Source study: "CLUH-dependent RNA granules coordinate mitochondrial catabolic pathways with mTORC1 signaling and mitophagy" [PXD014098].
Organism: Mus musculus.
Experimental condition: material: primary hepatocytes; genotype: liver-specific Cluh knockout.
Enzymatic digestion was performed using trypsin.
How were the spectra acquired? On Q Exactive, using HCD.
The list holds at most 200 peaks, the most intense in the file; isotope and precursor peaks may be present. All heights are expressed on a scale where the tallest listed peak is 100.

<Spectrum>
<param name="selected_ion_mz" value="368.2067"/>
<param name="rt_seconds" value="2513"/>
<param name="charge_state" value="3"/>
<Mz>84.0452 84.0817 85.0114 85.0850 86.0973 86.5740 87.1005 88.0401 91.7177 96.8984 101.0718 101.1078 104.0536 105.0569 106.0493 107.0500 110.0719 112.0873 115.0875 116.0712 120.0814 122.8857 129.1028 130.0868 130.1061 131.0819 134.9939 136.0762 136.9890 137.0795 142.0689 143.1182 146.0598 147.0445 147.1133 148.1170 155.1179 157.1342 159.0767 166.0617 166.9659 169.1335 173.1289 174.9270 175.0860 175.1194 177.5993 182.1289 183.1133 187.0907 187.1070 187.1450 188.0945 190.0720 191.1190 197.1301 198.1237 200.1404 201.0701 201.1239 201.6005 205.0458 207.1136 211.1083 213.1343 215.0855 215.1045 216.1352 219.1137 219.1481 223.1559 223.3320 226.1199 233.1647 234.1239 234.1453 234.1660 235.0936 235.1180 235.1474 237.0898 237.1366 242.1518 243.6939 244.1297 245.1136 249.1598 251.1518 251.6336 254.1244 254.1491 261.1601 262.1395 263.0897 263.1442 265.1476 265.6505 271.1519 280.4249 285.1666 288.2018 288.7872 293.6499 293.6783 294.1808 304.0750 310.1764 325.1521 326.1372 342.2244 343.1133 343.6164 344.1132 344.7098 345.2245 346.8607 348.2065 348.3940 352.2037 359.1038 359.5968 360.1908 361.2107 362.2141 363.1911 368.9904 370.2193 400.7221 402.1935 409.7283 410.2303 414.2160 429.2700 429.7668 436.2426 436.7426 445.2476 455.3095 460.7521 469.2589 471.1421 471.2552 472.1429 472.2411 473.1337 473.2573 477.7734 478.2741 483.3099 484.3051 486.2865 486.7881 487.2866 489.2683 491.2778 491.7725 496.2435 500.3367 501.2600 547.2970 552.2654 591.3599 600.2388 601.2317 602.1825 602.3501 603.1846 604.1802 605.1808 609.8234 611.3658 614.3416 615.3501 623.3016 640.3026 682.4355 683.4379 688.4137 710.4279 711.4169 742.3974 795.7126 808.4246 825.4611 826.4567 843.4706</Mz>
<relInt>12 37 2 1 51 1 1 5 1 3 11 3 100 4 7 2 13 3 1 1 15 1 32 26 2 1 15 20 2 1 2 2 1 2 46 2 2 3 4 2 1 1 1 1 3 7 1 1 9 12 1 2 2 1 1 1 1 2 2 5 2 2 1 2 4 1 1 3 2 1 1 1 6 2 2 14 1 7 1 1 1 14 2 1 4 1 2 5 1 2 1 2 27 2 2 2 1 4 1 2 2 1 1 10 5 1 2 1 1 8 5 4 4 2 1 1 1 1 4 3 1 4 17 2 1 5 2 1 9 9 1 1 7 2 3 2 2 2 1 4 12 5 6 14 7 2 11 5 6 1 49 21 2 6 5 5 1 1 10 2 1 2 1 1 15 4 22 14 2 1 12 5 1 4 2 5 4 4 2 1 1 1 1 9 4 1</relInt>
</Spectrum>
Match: MNRVLQVDK [secure, 99%]
Theoretical neutral mass: 1101.5965 Da | Share of listed intensity explained: 53% | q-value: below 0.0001 | Neutral mass: 1101.598 Da
Fragment ions:
104.0536 M immonium
86.0973 L/I immonium
486.2865 y8++
147.1133 y1
84.0817 K-NH3 immonium
129.1028 y1-H2O
262.1395 y2
130.0868 y1-NH3
486.7881 y8++ M+1
361.2107 y3
472.2411 y4-NH3
84.0452 Q-NH3 immonium
101.0718 Q immonium
477.7734 y8-NH3++
501.2600 b4
402.1935 b3
429.2700 y7++
489.2683 y4
614.3416 b5
88.0401 D immonium
471.2552 y4-H2O
478.2741 y8-NH3++ M+1
105.0569 M immonium M+1
244.1297 y2-H2O
602.3501 y5
271.1519 internal NR
101.1078 K immonium
112.0873 R-NH3 immonium
487.2866 y8++ M+2
201.6005 b3++
130.1061 y1-H2O M+1
370.2193 internal NRV
263.1442 y2 M+1
362.2141 y3 M+1
242.1518 internal LQ
148.1170 y1 M+1
85.0850 K-NH3 immonium M+1
187.1070 internal VD-CO
363.1911 b6-NH3++
615.3501 b5 M+1
742.3974 b6
245.1136 y2-NH3
87.1005 L/I immonium M+1
215.1045 internal VD